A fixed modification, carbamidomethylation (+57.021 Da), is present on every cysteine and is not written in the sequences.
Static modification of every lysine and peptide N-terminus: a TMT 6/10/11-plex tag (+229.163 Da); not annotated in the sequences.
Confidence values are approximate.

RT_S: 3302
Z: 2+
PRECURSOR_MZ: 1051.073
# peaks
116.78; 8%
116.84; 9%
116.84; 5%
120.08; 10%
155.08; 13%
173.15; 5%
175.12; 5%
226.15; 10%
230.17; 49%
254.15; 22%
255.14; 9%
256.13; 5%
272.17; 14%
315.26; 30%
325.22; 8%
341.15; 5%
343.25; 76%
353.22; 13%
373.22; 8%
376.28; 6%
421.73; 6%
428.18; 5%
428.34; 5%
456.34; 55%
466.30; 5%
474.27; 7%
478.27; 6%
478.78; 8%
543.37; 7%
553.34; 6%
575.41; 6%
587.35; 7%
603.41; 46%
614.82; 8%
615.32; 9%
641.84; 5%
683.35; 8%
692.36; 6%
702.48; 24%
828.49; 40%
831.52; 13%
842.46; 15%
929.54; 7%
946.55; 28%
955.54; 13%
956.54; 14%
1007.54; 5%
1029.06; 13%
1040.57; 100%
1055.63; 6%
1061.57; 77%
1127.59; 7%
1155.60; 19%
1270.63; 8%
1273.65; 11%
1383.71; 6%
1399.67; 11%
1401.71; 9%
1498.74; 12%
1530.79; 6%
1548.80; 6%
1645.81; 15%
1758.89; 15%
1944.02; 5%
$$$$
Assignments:
immonium F	120.08
y1	175.12
whole tag	230.17
y2-17	255.14
y2	272.17
a1	315.26
int(PDQ)	341.15
b1	343.25
y3	373.22
a2	428.34
b2	456.34
y4	474.27
a3	575.41
y5	587.35
b3	603.41
b4	702.48
y7	828.49
b5	831.52
b6	946.55
y9	1040.57
b7	1061.57
y10	1155.60
y11	1270.63
b9	1273.65
y12	1399.67
b10	1401.71
y13	1498.74
y14	1645.81
y15	1758.89
Top candidate: ILFVEDDPDQLLTTPR (confident, 99%)
Formula: C92[13C]4H154N21[15N]O30
Calculated monoisotopic mass: 2100.1306 Da
Share of listed intensity explained: 71%
Observed mass: 2100.131 Da

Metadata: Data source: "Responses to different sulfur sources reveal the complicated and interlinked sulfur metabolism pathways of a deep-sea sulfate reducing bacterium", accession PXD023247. This sample is of Oceanidesulfovibrio marinus origin. Sample conditions: run type: fraction series; strain: CS1; material: cells. Digest: trypsin. These are HCD spectra acquired on Q Exactive Plus.